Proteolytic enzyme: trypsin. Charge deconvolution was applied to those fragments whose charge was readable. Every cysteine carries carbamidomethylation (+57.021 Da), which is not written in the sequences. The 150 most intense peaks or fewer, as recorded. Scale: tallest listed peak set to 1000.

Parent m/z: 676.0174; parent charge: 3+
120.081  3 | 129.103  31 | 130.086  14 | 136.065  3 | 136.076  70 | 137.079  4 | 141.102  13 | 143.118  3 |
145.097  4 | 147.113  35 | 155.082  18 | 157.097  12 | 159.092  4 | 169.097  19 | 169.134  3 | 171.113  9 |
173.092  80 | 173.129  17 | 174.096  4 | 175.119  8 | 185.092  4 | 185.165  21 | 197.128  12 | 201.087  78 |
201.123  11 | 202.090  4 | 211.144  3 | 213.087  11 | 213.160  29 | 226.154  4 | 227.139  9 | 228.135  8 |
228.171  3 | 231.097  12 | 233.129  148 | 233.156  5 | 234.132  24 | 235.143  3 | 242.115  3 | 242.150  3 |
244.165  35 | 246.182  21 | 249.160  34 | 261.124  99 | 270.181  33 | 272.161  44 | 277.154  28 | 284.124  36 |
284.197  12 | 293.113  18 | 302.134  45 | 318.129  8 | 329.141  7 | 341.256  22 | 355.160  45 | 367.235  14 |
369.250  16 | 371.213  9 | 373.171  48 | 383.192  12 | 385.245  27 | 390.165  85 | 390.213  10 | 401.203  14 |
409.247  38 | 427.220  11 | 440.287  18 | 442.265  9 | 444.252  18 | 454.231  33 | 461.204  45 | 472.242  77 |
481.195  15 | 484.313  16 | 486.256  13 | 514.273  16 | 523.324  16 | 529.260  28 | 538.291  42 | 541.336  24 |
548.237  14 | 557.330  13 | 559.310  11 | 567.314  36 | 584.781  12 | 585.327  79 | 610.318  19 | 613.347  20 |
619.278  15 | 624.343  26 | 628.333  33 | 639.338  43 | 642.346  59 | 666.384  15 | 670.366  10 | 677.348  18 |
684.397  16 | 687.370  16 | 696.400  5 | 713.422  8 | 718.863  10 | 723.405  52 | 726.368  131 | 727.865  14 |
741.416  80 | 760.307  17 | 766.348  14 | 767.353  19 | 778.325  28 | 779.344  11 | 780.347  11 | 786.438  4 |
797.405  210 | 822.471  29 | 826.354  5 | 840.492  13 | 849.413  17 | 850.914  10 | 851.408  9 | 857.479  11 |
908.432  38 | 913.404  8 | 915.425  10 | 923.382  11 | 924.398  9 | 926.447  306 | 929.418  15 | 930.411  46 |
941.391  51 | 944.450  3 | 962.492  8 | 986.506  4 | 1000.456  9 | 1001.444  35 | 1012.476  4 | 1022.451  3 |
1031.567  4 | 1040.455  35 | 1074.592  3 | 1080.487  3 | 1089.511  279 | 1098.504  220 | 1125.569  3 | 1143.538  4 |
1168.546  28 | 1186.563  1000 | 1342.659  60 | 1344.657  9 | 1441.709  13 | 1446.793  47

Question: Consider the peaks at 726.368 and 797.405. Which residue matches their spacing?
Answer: Here the gap is 71.037, a match for alanine (A) with its residue mass of 71.037.

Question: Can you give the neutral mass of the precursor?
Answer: 2025.030 Da, from (m/z − 1.00728) × 3.

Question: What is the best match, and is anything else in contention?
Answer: AETAVLVGVPYEASTEYVK [99%]

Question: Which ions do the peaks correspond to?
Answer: 129.10 is y1-H2O, 130.09 is y1-NH3, 136.08 is imm(Y), 137.08 is imm(Y) 13C, 143.12 is internal AV-CO, 147.11 is y1, 157.10 is internal VG, 169.13 is internal VP-CO, 171.11 is internal AV, 173.09 is a2, 174.10 is a2 13C, 185.17 is internal VL-CO, 197.13 is internal VP, 201.09 is b2, 202.09 is b2 13C, 213.09 is internal ET-H2O, 213.16 is internal VL, 228.17 is y2-H2O, 231.10 is internal ET, 233.13 is internal PY-CO, 234.13 is internal PY-CO 13C, 246.18 is y2, 261.12 is internal PY, 270.18 is internal LVG, 272.16 is internal TAV, 284.12 is b3-H2O, 284.20 is internal AVL, 293.11 is internal YE, 302.13 is b3, 318.13 is internal STE, 355.16 is b4-H2O, 369.25 is internal VLVG, 373.17 is b4, 385.25 is internal TAVL, 390.17 is internal PYE, 401.20 is internal ETAV, 409.25 is y3, 454.23 is b5-H2O, 461.20 is internal PYEA, 472.24 is b5, 481.20 is internal STEY, 538.29 is y4, 548.24 is internal PYEAS, 557.33 is a6, 567.31 is b6-H2O, 584.78 is y10-H2O 2+, 585.33 is b6, 639.34 is y5, 666.38 is b7-H2O, 684.40 is b7, 713.42 is a8, 723.41 is b8-H2O, 726.37 is y6, 741.42 is b8, 797.41 is y7, 822.47 is b9-H2O, 840.49 is b9, 908.43 is y8-H2O, 926.45 is y8, 1089.51 is y9, 1168.55 is y10-H2O, 1186.56 is y10, 1342.66 is y12, 1441.71 is y13

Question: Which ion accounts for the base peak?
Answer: You are looking at y10 at m/z 1186.563, which corresponds to the last 10 residues (PYEASTEYVK), charge 1+.

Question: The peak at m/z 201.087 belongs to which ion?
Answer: The signal at m/z 201.087 corresponds to b2, namely the first 2 residues (AE), charge 1+.